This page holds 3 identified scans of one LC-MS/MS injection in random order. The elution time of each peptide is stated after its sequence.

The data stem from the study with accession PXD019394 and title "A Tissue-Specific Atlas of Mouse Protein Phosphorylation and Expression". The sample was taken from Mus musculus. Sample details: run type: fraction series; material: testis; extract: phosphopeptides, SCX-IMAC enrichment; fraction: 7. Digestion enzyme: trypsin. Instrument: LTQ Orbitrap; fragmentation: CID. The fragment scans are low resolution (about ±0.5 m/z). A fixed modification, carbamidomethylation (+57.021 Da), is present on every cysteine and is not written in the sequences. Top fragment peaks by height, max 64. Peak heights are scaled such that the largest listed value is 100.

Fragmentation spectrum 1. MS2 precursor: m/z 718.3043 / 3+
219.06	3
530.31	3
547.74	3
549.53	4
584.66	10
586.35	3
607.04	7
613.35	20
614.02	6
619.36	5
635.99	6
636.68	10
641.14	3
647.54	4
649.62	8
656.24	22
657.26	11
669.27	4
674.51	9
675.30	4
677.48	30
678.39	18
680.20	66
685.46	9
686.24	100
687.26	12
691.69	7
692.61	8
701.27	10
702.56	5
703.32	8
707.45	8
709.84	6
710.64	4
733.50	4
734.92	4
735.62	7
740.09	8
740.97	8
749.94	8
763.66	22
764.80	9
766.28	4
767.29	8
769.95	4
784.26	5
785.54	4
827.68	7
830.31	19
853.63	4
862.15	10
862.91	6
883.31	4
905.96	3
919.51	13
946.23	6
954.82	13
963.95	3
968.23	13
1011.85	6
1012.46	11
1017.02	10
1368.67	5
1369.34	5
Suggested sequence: MSNS(ph)QGDGEHFVQPPSEVK
How sure: very likely
Lower-ranked matches: MS(ph)NSQGDGEHFVQPPSEVK, long shot
The peaks do not settle the modification site.
Identified fragments for the first candidate:
219.06	3	b2+
530.31	3	b5-H3PO4+
547.74	3	?
549.53	4	?
584.66	10	y10++
586.35	3	?
607.04	7	?
613.35	20	?
614.02	6	?
619.36	5	?
635.99	6	?
636.68	10	b12-H3PO4++
641.14	3	?
647.54	4	?
649.62	8	?
656.24	22	y6+
657.26	11	y6+ isotope
669.27	4	?
674.51	9	?
675.30	4	?
677.48	30	y12++
678.39	18	?
680.20	66	?
685.46	9	b12++
686.24	100	?
687.26	12	?
691.69	7	?
692.61	8	?
701.27	10	?
702.56	5	?
703.32	8	?
707.45	8	?
709.84	6	?
710.64	4	?
733.50	4	?
734.92	4	y13++
735.62	7	?
740.09	8	?
740.97	8	?
749.94	8	?
763.66	22	y14++
764.80	9	?
766.28	4	?
767.29	8	?
769.95	4	?
784.26	5	y7+
785.54	4	?
827.68	7	y15++
830.31	19	?
853.63	4	?
862.15	10	y16-H3PO4++
862.91	6	?
883.31	4	y8+
905.96	3	?
919.51	13	?
946.23	6	?
954.82	13	b18-H3PO4++ or b17++
963.95	3	?
968.23	13	y17++ or b9-H2O+
1011.85	6	?
1012.46	11	y9-H2O+
1017.02	10	?
1368.67	5	?
1369.34	5	b12+
Elution time: 36.7 minutes

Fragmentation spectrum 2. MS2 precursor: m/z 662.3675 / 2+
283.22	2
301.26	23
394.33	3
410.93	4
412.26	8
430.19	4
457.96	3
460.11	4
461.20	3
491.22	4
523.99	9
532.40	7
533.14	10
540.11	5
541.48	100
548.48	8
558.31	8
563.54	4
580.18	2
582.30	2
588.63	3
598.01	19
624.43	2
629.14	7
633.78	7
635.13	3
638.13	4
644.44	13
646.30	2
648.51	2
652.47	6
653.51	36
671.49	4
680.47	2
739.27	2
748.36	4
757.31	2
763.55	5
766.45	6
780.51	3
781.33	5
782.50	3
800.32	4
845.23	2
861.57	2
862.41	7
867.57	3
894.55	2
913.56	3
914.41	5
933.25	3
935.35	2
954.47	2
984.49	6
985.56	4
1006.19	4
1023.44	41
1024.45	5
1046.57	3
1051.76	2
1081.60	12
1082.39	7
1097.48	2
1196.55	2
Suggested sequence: (ac)-SLPANQIKEPGK
How sure: near certain
Identified fragments:
283.22	2	y3-H2O+
301.26	23	y3+
394.33	3	?
410.93	4	?
412.26	8	y4-H2O+
430.19	4	y4+
457.96	3	?
460.11	4	?
461.20	3	?
491.22	4	?
523.99	9	?
532.40	7	?
533.14	10	?
540.11	5	?
541.48	100	y10++
548.48	8	?
558.31	8	y5+
563.54	4	?
580.18	2	?
582.30	2	?
588.63	3	?
598.01	19	y11++
624.43	2	?
629.14	7	?
633.78	7	?
635.13	3	?
638.13	4	?
644.44	13	?
646.30	2	?
648.51	2	?
652.47	6	?
653.51	36	prec-H2O++
671.49	4	y6+
680.47	2	?
739.27	2	?
748.36	4	b7-H2O+
757.31	2	?
763.55	5	?
766.45	6	b7+
780.51	3	?
781.33	5	?
782.50	3	?
800.32	4	?
845.23	2	?
861.57	2	?
862.41	7	?
867.57	3	?
894.55	2	b8+
913.56	3	y8+
914.41	5	?
933.25	3	?
935.35	2	?
954.47	2	?
984.49	6	y9+
985.56	4	y9+ isotope
1006.19	4	?
1023.44	41	b9+
1024.45	5	b9+ isotope
1046.57	3	?
1051.76	2	?
1081.60	12	y10+
1082.39	7	?
1097.48	2	?
1196.55	2	?
Elution time: 35.0 minutes

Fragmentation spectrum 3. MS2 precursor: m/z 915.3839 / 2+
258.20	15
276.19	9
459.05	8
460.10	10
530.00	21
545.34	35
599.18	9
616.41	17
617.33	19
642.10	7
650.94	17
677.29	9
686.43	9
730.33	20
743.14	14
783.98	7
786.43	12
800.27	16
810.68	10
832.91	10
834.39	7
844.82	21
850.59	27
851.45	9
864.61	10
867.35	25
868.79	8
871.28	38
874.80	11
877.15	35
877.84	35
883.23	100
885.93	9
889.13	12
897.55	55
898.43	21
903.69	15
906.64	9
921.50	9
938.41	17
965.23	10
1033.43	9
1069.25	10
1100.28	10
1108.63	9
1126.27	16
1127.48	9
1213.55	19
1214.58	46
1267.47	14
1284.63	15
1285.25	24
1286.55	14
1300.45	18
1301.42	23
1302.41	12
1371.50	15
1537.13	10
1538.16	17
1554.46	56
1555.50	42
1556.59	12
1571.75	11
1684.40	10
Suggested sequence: (ac)-SEAEASSGMAHNAGPDEK
How sure: near certain
Identified fragments:
258.20	15	y2-H2O+
276.19	9	y2+
459.05	8	b4+
460.10	10	?
530.00	21	b5+
545.34	35	y5+
599.18	9	b6-H2O+ or y6-NH3+
616.41	17	y6+
617.33	19	b6+
642.10	7	y13-H2O++
650.94	17	y13++
677.29	9	?
686.43	9	y14++ or b7-H2O+
730.33	20	y7+
743.14	14	b8-H2O+
783.98	7	?
786.43	12	y16++
800.27	16	?
810.68	10	?
832.91	10	?
834.39	7	?
844.82	21	?
850.59	27	?
851.45	9	?
864.61	10	?
867.35	25	y8+
868.79	8	?
871.28	38	?
874.80	11	?
877.15	35	?
877.84	35	?
883.23	100	?
885.93	9	?
889.13	12	?
897.55	55	?
898.43	21	?
903.69	15	?
906.64	9	prec-H2O++
921.50	9	?
938.41	17	y9+
965.23	10	?
1033.43	9	?
1069.25	10	y10+
1100.28	10	b11+
1108.63	9	?
1126.27	16	y11+
1127.48	9	?
1213.55	19	y12+
1214.58	46	b12+
1267.47	14	b13-H2O+
1284.63	15	?
1285.25	24	?
1286.55	14	?
1300.45	18	y13+
1301.42	23	?
1302.41	12	?
1371.50	15	y14+
1537.13	10	?
1538.16	17	?
1554.46	56	b16+
1555.50	42	b16+ isotope
1556.59	12	?
1571.75	11	y16+
1684.40	10	?
Elution time: 29.5 minutes